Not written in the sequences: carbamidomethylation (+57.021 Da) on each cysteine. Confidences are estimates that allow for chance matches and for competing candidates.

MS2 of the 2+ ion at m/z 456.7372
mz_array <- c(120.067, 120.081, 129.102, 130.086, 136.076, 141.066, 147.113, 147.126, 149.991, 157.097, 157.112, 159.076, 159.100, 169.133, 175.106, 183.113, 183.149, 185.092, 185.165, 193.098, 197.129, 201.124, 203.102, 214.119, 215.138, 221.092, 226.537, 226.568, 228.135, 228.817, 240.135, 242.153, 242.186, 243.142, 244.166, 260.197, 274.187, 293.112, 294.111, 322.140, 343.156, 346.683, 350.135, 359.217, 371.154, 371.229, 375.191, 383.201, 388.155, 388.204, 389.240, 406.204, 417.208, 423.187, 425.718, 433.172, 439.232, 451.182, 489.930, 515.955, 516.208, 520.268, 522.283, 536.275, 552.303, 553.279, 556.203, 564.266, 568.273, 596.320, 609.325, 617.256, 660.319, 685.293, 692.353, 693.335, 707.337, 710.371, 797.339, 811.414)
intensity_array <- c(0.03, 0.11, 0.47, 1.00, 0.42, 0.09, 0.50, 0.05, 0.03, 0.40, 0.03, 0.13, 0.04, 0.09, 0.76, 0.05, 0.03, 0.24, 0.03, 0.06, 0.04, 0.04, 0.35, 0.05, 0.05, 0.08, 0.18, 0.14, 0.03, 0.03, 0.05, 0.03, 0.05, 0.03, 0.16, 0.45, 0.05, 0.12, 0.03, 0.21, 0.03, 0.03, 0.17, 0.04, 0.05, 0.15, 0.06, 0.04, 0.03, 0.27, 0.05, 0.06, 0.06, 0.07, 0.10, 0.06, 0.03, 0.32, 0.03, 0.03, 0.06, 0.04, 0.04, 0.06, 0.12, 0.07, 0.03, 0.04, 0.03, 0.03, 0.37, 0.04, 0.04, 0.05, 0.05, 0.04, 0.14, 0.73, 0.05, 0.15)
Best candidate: TTTGYEIK, probability 99%
Modified residues: none
Elemental formula: C40H65N9O15
Calculated mass: 911.4600 Da
Precursor mass error: -0.2 ppm
Species: Fervidobacterium changbaicum
Precursor neutral mass: 911.460 Da
Explained peaks:
129.10,y1-H2O
130.09,y1-NH3
136.08,imm(Y)
141.07,internal-TG-H2O
147.11,y1
159.08,internal-TG
175.11,a2
185.09,b2-H2O
193.10,internal-GY-CO
203.10,b2
221.09,internal-GY
242.19,y2-H2O
260.20,y2
293.11,internal-YE
322.14,internal-TGY
346.68,y6-H2O++
350.14,internal-GYE
371.23,y3-H2O
389.24,y3
423.19,internal-TTGY
451.18,internal-TGYE
552.30,y4
609.33,y5
710.37,y6
811.41,y7

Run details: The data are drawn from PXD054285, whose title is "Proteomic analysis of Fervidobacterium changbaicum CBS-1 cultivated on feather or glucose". The material is from Fervidobacterium changbaicum. The sample: strain: CBS-1; genome: CP026721. Protease: trypsin. Data were collected on Orbitrap Exploris 480.